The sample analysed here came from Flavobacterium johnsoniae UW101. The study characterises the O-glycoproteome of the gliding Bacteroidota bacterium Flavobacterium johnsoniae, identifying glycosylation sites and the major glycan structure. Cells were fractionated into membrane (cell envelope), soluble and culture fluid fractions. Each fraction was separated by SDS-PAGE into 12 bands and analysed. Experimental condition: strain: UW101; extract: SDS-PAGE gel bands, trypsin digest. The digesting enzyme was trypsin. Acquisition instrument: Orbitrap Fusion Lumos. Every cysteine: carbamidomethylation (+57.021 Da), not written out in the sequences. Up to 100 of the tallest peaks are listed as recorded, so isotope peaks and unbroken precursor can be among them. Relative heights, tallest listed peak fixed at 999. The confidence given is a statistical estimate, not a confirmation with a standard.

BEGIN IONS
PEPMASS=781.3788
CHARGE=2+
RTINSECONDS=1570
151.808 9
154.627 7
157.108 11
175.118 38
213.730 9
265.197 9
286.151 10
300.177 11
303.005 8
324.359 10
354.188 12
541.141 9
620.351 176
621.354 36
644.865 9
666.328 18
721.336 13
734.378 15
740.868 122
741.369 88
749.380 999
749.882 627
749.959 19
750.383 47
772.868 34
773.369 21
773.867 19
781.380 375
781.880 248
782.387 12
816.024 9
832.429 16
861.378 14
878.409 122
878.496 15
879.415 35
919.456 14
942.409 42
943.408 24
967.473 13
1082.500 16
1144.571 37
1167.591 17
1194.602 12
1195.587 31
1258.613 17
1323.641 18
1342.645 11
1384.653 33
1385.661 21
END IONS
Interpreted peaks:
y1+ +R: 175.118
y5+: 620.351
y7+ +PD: 832.429
y8+ +S: 919.456
y10+ +PQ: 1144.571
y11+ +N: 1258.613
b8+: 942.409
y1-H2O+: 157.108
y2-NH3+: 286.151
b3-CH4SO+: 354.188
b6-CH4SO+: 666.328
b8-CH4SO+: 878.409
b10-CH4SO+: 1082.500
b11-CH4SO+: 1195.587
b12-CH4SO+: 1323.641
prec-CH4SO++: 749.380
prec-NH3++: 772.868
prec++: 781.380
y5+ isotope: 621.354
prec-CH4SO++ isotope: 749.882
prec-CH4SO++ 2nd isotope: 750.383
prec-NH3++ isotope: 773.369
prec-NH3++ 2nd isotope: 773.867
prec++ isotope: 781.880
prec++ 2nd isotope: 782.387
b8-CH4SO+ isotope: 879.415
b8+ isotope: 943.408
Possible peptides:
  RM[Oxidation]NPQSPDFGIQR: confident, 99%
Modifications: oxidation on M2
Elemental formula: C65H104N22O21S
Calculated mass: 1560.7467 Da
Error: -2.3 ppm
Intensity explained: 86%
Cleavages seen: 6 of 12
Protein match: Lon protease (lon, A5FG89)
Organism: Flavobacterium johnsoniae
Order not fixed by the main ion series: R1-M2, P4-Q5, P7-D8, F9-Q12
Apparently also in the isolation window: TQHNLFVGESTAEK, 2+, precursor 780.88. Ions: y7+ 721.336, b6+ 741.369, y9+ 967.473, y11+ 1194.602